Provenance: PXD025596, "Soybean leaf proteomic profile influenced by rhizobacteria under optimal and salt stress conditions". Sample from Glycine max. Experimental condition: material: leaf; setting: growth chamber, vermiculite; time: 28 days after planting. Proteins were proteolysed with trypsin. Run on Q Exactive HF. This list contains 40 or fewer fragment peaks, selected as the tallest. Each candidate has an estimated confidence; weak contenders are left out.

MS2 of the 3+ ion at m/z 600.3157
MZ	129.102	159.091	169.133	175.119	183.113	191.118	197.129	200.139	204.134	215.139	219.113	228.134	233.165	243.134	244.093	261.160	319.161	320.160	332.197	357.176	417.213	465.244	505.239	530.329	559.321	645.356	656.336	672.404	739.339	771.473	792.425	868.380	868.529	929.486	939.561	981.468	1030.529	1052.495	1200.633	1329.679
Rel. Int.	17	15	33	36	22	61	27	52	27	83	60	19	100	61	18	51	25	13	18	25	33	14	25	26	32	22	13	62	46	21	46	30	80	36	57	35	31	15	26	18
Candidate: LEEINVALQPTWETR, probability 0.90
Modifications: none | Formula: C80H127N21O26 | Monoisotopic mass: 1797.9261 Da | Matched intensity: 18% | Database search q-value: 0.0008 | Source protein: Uncharacterized protein (LOC100811049, K7K7W6) | Residues: 172-186 | Organism: Glycine max | Order not shown by the fragments: L1-E2, E3-N5, V6-A7, L8-T14
Explained peaks: 175.119 is y_1; 1030.529 is y_8; 1200.633 is y_10; 243.134 is b_2; 215.139 is a_2; 159.091 is W immonium
Likely also present: FALESFWDGK (2+, m/z 600.29): 204.134 is y_2; 219.113 is b_2; 319.161 is y_3; 332.197 is b_3; 505.239 is y_4; 739.339 is y_6; 868.380 is y_7; 981.468 is y_8